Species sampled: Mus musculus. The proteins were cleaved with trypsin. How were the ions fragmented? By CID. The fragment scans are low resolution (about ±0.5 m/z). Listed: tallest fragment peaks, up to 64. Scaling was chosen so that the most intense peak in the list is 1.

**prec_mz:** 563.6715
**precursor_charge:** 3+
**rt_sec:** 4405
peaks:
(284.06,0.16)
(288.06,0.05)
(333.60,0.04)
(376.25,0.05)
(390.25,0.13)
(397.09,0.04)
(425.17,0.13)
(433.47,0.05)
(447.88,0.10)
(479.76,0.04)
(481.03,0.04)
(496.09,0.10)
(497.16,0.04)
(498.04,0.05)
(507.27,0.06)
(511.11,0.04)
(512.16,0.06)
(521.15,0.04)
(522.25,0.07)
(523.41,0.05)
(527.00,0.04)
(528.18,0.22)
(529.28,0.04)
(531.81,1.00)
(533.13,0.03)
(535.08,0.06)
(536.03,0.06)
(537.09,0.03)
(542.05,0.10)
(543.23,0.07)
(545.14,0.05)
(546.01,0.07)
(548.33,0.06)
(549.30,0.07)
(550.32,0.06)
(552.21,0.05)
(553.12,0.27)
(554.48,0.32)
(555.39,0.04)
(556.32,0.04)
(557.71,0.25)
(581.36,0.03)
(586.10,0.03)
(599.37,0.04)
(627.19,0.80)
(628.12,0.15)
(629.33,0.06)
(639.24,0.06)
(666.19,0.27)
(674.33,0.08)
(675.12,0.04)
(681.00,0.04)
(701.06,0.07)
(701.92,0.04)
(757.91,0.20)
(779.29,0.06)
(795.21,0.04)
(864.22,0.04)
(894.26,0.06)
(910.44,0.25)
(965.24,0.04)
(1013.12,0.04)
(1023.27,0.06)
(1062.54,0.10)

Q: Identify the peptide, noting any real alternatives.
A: [TMT6plex]-QLGVPADILQHLR - 99%

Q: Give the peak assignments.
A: 288.06 = y2, 390.25 = y6^2, 425.17 = y3, 447.88 = y7^2, 511.11 = b3-NH3, 528.18 = b3, 529.28 = b3+i, 531.81 = y9^2, 553.12 = y4, 557.71 = precursor-H2O^3, 581.36 = y10^2, 627.19 = b4, 628.12 = b4+i, 666.19 = y5 or y12^2, 757.91 = b12^2, 779.29 = y6, 795.21 = b6, 894.26 = y7, 910.44 = b7, 1062.54 = y9

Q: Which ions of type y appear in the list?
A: y2, y3, y4, y6, y7, y9 and y10.